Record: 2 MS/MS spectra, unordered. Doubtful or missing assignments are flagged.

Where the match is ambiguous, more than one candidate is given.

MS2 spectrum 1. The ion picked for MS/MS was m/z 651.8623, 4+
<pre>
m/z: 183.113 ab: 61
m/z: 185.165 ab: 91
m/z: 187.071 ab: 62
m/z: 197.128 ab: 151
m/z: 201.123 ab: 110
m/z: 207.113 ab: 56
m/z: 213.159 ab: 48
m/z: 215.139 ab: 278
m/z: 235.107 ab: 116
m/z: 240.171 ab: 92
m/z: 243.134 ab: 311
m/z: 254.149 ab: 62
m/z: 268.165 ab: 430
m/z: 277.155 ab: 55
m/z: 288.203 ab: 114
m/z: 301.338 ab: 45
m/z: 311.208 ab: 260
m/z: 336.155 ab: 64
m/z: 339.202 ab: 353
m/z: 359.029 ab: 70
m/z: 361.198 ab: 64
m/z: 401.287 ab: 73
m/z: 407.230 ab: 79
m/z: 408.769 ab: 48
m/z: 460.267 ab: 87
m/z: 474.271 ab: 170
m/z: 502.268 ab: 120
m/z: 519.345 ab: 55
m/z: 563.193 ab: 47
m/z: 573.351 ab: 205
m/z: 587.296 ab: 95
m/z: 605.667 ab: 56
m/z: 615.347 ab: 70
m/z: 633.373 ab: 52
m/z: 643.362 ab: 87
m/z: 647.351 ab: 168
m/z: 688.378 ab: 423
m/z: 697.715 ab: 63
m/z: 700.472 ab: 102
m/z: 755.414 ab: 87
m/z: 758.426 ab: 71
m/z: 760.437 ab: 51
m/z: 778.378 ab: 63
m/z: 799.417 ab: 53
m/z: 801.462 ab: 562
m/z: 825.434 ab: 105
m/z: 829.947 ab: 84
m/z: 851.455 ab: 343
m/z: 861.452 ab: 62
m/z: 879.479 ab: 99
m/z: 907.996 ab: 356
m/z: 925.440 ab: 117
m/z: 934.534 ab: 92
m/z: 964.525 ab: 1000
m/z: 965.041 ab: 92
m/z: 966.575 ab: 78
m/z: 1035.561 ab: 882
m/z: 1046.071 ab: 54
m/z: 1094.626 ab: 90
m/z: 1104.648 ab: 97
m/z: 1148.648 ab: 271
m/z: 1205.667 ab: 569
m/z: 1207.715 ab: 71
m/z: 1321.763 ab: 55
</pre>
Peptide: IEVTAYILGEGHNLQEHSIVLIR (likely)
Neutral mass: 2603.420 Da
Ions assigned: a2 215.139, b2 243.134, y2 288.203, internal TAY 336.155, y3 401.287, y16+++ 605.667, y17+++ 643.362, precursor-H2O++++ 647.351, y18+++ 697.715, y6 700.472, y13++ 758.426, y15++ 851.455, y16++ 907.996, y8 966.575, y18++ 1046.071, y9 1094.626, y10 1207.715, y11 1321.763

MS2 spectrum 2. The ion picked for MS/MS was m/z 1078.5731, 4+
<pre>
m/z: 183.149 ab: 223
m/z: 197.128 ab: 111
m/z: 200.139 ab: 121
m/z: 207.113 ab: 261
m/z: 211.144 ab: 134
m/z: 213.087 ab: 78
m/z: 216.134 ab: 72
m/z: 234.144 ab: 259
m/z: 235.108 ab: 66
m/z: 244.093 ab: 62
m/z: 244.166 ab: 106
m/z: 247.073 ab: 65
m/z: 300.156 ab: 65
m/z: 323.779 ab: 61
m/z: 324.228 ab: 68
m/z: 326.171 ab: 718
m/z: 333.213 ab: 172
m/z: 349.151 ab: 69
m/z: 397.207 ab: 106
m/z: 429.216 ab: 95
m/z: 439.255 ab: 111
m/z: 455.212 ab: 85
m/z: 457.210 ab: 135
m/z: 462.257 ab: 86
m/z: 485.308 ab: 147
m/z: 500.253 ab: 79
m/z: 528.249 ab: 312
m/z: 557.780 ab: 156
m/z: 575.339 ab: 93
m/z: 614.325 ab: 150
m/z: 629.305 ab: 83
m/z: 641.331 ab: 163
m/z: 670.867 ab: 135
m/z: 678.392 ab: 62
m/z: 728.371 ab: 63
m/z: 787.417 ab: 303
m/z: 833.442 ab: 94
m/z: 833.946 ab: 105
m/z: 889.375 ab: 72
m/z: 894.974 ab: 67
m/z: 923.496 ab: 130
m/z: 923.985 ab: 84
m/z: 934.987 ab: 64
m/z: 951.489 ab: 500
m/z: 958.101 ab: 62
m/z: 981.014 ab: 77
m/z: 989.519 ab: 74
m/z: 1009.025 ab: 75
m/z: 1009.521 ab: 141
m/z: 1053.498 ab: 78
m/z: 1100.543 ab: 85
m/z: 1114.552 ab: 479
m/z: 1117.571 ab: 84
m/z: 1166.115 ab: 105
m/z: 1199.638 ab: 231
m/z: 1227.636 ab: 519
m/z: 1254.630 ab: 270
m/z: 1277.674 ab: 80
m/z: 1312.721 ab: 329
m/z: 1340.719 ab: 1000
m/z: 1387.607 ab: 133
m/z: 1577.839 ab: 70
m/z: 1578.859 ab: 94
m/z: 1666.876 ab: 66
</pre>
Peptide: RPVPVEGSEYILPIDMAIISIGN[Deamidated]GPNPLIHQTTPDIEVSK (likely); or RPVPVEGSEYILPIDMAIISIGNGPNPLIHQTTPDIEVSK picked at isotope +1 (long shot)
Species: Chlorobaculum tepidum
Neutral mass: 4310.263 Da
Ions assigned for the first candidate: internal LP-CO 183.149, internal PV 197.128, internal LP 211.144, internal PD 213.087, y2-H2O 216.134, y2 234.144, internal DM 247.073, internal TTP 300.156, internal ILP 324.228, internal PVE 326.171, y3 333.213, internal LPID 439.255, internal PDIE 455.212, internal PIDM 457.210, y4 462.257, internal PIDMA 528.249, b10++ 557.780, y5 575.339, b11++ 614.325, internal PIDMAI 641.331, b12++ 670.867, b6 678.392, y7 787.417, b15++ 833.442, b15++ isotope 833.946, y16++ 894.974, y17++ 923.496, b9 951.489, y18++ 981.014, y9 989.519, y19++ 1009.521, y10-NH3 1100.543, b10 1114.552, y10 1117.571, y22++ 1166.115, a11 1199.638, b11 1227.636, y11 1254.630, a12 1312.721, b12 1340.719, y14 1577.839

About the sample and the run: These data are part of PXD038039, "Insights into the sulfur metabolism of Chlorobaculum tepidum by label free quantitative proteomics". The biological material was derived from Chlorobaculum tepidum TLS. The sample: material: whole cell lysate; time: 20 hours post incubation. enzyme=trypsin. Peptides were fragmented with HCD.